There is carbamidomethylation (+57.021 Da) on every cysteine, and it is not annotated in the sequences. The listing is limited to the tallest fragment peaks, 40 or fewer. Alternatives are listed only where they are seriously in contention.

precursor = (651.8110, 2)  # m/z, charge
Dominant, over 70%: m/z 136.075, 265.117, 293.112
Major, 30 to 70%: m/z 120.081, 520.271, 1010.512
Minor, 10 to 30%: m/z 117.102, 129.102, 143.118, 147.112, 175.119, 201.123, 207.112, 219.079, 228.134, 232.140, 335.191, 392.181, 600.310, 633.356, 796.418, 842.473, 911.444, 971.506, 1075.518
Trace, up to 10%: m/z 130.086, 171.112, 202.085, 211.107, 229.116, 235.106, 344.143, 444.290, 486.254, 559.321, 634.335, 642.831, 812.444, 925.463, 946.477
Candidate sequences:
1. YEVDYLGQSTK, 99%
Theoretical neutral mass: 1301.6139 Da | Precursor error: -5.0 ppm | Matched intensity: 66% | Backbone bonds with an ion: 7 of 10 | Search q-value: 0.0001 | Measured neutral mass: 1301.607 Da | Order not fixed by the main ion series: Y1-E2, G7-Q8, S9-T10
Peak identities: 147.112 [y1]; 335.191 [y3]; 520.271 [y5]; 633.356 [y6]; 796.418 [y7]; 911.444 [y8]; 1010.512 [y9]; 293.112 [b2]; 392.181 [b3]; 129.102 [y1-H2O]; 130.086 [y1-NH3]; 265.117 [a2]; 143.118 [int LG-CO]; 171.112 [int LG]; 201.123 [int EV-CO]; 211.107 [int EV-H2O]; 229.116 [int EV]; 344.143 [int EVD]; 136.075 [imm(Y)]

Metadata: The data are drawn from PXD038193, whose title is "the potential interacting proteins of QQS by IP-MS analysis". Biological source: Arabidopsis thaliana. Sample details: material: anthers; time: flower stage 12-15; genotype: wild type; extract: anti-FLAG immunoprecipitation. Proteins were cut into peptides with trypsin. Which instrument and fragmentation? LTQ and HCD.